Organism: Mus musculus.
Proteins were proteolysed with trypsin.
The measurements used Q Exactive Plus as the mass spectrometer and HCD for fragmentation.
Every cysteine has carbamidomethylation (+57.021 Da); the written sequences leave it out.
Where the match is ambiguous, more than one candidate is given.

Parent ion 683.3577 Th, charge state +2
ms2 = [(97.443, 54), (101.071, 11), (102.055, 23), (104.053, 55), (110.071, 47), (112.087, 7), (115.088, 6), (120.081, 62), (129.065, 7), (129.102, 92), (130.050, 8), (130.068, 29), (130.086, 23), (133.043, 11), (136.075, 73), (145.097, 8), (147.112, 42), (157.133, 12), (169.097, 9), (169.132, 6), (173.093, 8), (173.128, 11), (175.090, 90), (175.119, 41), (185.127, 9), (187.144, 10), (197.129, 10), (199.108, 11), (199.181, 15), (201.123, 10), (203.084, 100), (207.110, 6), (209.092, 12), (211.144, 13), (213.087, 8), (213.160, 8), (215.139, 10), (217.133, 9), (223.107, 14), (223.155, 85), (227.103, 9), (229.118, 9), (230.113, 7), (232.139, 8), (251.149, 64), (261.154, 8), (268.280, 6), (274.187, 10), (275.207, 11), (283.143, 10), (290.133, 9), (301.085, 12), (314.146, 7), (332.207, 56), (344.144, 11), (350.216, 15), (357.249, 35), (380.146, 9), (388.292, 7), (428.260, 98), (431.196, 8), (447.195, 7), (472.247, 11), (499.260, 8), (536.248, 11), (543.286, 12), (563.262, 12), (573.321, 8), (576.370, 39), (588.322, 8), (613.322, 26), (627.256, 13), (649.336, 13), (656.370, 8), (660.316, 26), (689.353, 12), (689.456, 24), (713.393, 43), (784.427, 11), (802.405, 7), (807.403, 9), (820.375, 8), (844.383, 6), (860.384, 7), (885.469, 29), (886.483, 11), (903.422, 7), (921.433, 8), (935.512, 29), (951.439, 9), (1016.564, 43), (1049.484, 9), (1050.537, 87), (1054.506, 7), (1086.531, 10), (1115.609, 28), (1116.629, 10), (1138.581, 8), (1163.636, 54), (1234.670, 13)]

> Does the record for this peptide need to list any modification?
No modification to report.

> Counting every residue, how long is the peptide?
Peptide length = 12 residues.

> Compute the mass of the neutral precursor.
A neutral mass of 1364.701 Da follows from (m/z − 1.00728) × 2.

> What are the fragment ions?
ion	m/z
y1+ +K	147.112
y2+ +K	275.207
y3+ +L	388.292
y5+ +ST	576.370
y6+ +I	689.456
y10+	1163.636
y11+ +A	1234.670
b2+ +MA	203.084
b4+ +LD	431.196
y1-H2O+	129.102
y1-NH3+	130.086
a2+	175.090
internal LDD	344.144
immonium M	104.053

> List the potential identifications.
MALDDMISTLKK (very strong)

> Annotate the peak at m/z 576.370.
m/z 576.370 is labelled y5+, which refers to the last 5 residues (STLKK), charge 1+.